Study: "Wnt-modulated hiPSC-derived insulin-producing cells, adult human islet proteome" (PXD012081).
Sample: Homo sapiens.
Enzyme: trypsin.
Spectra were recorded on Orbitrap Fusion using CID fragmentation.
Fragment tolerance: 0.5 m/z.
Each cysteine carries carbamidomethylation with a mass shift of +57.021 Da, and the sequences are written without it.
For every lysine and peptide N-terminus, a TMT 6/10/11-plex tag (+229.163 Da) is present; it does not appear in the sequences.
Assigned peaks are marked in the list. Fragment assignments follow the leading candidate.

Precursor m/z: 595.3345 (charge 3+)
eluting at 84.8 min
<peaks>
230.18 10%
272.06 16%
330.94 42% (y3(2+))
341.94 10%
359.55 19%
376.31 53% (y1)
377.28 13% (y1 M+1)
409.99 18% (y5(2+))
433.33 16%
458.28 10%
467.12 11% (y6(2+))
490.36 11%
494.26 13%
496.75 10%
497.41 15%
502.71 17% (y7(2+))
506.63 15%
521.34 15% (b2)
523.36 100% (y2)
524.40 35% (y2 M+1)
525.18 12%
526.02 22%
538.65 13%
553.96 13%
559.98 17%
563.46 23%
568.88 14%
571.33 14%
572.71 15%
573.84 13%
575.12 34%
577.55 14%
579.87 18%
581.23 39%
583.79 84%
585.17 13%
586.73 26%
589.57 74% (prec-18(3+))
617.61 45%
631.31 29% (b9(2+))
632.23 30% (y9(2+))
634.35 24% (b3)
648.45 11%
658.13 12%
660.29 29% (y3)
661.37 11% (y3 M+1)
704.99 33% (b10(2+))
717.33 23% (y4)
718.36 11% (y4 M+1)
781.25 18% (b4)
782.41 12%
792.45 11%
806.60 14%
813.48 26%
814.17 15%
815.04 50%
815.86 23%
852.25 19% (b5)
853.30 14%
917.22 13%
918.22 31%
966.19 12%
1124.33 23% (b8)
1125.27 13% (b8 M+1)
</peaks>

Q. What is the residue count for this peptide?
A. Length: 11 residues.

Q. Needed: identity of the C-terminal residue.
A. Lysine [K].

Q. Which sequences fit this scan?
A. YQIFANTGHFK
Conf.: almost certain